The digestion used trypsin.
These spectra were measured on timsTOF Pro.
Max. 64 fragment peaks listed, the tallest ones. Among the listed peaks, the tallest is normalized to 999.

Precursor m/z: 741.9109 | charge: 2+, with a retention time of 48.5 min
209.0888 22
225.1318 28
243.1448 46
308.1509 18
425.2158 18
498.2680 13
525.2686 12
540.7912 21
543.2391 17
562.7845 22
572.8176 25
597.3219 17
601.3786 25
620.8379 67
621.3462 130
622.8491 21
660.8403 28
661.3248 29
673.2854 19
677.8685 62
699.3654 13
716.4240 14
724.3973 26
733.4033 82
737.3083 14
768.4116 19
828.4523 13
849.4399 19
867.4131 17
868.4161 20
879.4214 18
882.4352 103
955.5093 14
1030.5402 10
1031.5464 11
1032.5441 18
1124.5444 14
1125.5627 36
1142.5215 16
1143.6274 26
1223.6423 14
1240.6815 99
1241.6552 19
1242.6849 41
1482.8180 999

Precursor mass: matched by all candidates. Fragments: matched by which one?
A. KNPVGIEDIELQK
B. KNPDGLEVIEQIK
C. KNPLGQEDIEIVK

(C)
Matched b and y ion counts: 5 for A, 6 for B and 11 for C.

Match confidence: very high
Ion assignments: 716.42: y6, 1030.54: y9 +GQE, 1143.63: y10 +L, 1240.68: y11 +P, 620.84: y11 2+, 677.87: y12 2+ +N, 243.14: b2 +KN, 882.44: b8, 498.27: b9 2+ +I, 1124.54: b10 +E, 562.78: b10 2+, 955.51: y8-H2O, 1223.64: y11-NH3, 225.13: b2-H2O, 621.35: b6-NH3, 733.40: p-NH3 2+, 1482.82: p, 525.27: PLGQE internal, 1031.55: y9 13C